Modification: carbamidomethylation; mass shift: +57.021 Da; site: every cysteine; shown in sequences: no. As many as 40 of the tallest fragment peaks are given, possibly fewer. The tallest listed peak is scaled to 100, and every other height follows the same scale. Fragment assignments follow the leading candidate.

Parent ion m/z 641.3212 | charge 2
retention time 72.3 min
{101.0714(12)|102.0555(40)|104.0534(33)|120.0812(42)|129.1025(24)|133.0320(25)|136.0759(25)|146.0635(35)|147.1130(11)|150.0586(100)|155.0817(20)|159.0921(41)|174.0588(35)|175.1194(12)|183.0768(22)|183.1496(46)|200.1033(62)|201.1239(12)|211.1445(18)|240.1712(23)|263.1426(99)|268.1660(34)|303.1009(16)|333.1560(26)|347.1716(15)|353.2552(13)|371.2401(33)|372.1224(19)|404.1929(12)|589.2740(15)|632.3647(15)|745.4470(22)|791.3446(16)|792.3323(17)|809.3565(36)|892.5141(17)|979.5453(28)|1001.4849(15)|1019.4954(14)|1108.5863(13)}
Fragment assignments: [(102.0555, "immonium E"), (104.0534, "immonium M"), (120.0812, "immonium F"), (129.1025, "y1-H2O"), (146.0635, "a1"), (147.1130, "y1"), (174.0588, "b1"), (303.1009, "b2"), (372.1224, "b3-H2O"), (632.3647, "y5"), (745.4470, "y6"), (892.5141, "y7"), (979.5453, "y8"), (1108.5863, "y9")]
Leading candidate: (ac)-MESFLEDLKK
Probability correct: 90%
Formula: C57H92N12O19S | Explained intensity: 32% | Cleavages seen: 6 of 9 | Measured neutral mass: 1280.628 Da | Residues whose order the peaks leave open: E6-K9

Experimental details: The sample comes from Actinia fragacea. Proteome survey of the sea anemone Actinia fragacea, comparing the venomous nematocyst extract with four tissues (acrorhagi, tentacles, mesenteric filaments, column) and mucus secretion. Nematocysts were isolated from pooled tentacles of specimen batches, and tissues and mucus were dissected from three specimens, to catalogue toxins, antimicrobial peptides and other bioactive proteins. Recorded for this sample: extract: SDT buffer protein extract, trypsin digest. Peptides were generated by digestion with trypsin. Fragmentation: HCD; instrument: Q Exactive HF.